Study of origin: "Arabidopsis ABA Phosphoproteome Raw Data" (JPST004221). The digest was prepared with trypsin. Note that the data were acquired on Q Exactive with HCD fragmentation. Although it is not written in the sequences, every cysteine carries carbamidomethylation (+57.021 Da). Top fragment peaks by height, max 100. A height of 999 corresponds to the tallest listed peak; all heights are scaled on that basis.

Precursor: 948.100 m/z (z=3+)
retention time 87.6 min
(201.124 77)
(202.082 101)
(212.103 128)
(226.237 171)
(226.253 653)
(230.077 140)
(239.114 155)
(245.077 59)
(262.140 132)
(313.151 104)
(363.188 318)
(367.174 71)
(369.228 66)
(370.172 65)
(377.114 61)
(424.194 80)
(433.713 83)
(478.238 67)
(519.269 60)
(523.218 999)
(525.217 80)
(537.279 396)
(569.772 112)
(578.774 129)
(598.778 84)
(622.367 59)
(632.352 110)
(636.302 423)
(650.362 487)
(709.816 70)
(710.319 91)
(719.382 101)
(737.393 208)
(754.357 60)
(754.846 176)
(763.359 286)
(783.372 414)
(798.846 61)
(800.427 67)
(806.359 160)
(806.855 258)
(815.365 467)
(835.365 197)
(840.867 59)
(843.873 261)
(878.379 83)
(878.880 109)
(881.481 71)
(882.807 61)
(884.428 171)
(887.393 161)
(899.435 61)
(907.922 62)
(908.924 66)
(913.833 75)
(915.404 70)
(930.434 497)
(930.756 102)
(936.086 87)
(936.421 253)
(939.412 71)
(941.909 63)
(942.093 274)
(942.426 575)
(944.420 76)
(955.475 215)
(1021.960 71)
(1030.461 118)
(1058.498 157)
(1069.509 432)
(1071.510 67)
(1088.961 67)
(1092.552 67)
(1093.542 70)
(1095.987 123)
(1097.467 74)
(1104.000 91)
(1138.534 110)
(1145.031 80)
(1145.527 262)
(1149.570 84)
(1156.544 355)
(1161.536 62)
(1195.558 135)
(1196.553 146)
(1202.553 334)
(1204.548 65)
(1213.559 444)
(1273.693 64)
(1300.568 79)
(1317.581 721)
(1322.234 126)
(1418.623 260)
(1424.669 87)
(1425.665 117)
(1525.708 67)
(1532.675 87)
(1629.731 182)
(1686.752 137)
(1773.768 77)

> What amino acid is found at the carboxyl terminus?
Lysine, i.e. K.

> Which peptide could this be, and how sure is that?
HTGAGILSM[Oxidation]ANSGPNTN[Deamidated]GSQFFICTDK
Est. probability: 99%

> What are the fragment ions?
{"262.140": "y2", "363.188": "y3", "523.218": "y4", "636.302": "y5", "783.372": "y6", "930.434": "y7", "1058.498": "y8", "1145.527": "y9", "1202.553": "y10", "1317.581": "y11", "1418.623": "y12", "709.816": "y12^2+", "1532.675": "y13", "1629.731": "y14", "815.365": "y14^2+", "1686.752": "y15", "843.873": "y15^2+", "1773.768": "y16", "887.393": "y16^2+", "944.420": "y17^2+", "239.114": "b2", "367.174": "b4", "424.194": "b5", "537.279": "b6", "650.362": "b7", "737.393": "b8", "884.428": "b9", "955.475": "b10", "478.238": "b10^2+", "1069.509": "b11", "1156.544": "b12", "578.774": "b12^2+", "1213.559": "b13", "1424.669": "b15", "1525.708": "b16", "763.359": "b16^2+", "1030.461": "b21^2+", "1104.000": "b22^2+", "806.359": "y14-H2O^2+", "806.855": "y14-NH3^2+", "835.365": "y15-NH3^2+", "878.379": "y16-H2O^2+", "878.880": "y16-NH3^2+", "519.269": "b6-H2O", "632.352": "b7-H2O", "719.382": "b8-H2O", "433.713": "b9-H2O^2+", "1138.534": "b12-H2O", "569.772": "b12-H2O^2+", "1149.570": "b13-CH4SO", "1195.558": "b13-H2O", "598.778": "b13-NH3^2+", "754.357": "b16-H2O^2+", "754.846": "b16-NH3^2+", "840.867": "b18-NH3^2+", "1021.960": "b21-NH3^2+", "622.367": "a7", "942.093": "p-H2O^3+", "942.426": "p-NH3^3+", "201.124": "internal LS", "202.082": "internal NS", "212.103": "internal PN", "313.151": "internal PNT", "370.172": "internal GPNT", "377.114": "internal CTD", "710.319": "y12^2+ iso1", "1196.553": "b13-H2O iso1", "1425.665": "b15 iso1"}

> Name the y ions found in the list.
y2, y3, y4, y5, y6, y7, y8, y9, y10, y11, y12, y13, y14, y15, y16 and y17.

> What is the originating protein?
Peptidyl-prolyl cis-trans isomerase CYP18-4 (CYP18-4, Q42406), residues 99 to 125.